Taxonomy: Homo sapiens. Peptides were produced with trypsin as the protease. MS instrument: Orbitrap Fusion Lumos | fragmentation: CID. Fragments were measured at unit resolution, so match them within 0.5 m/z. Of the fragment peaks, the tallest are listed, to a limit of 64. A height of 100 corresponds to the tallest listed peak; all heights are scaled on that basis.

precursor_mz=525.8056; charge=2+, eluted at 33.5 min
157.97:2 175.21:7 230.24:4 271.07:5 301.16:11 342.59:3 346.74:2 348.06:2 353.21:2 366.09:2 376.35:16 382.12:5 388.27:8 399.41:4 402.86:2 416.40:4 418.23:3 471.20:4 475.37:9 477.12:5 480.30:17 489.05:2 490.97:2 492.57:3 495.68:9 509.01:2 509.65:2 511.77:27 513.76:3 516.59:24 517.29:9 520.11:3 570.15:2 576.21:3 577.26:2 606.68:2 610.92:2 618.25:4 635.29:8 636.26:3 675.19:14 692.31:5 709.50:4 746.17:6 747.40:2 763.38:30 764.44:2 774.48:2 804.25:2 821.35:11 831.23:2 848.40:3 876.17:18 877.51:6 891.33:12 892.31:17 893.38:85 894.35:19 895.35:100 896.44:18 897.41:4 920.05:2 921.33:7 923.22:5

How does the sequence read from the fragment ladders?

For the precursor at m/z 525.8056 in charge state 2+, the neutral mass is 1049.597 Da.

y ions, from the C-terminus, starting at water plus a proton (19.018):
y1 175.21: +156.19 = R
y? 576.21: +401.00 = a gap (residues unknown)
y? 675.19: +98.98 = V
Step from the final y ion to the whole peptide (MH+): 375.41 = A with the terminal +304.21

Series: b; read from: N-terminus; start: a proton (1.007):
b1 376.35: +375.34 = A with the terminal +304.21
b2 475.37: +99.02 = V
b3 635.29: +159.92 = C(+57.02)
b4 692.31: +57.02 = G
b5 763.38: +71.07 = A
From: last b ion; to: whole peptide (MH+ - H2O); difference: 269.21 = a gap consistent with L/I + R

The complement of y 175.21 lies 113.02 from b 763.38: L/I

The peptide that matches is [+304.2071]-AVC[+57.0215]GALR, with a calculated mass of 1049.598 Da. Telling L from I takes more than these masses.

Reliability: 98%
Fragment matches: y1-NH3+ 157.97, y1+ 175.21, y2-NH3+ 271.07, b1+ 376.35, b2+ 475.37, parent-H2O++ 516.59, y5+ 576.21, b3+ 635.29, b3+ isotope 636.26, y6+ 675.19, b4+ 692.31, b5+ 763.38, b5+ isotope 764.44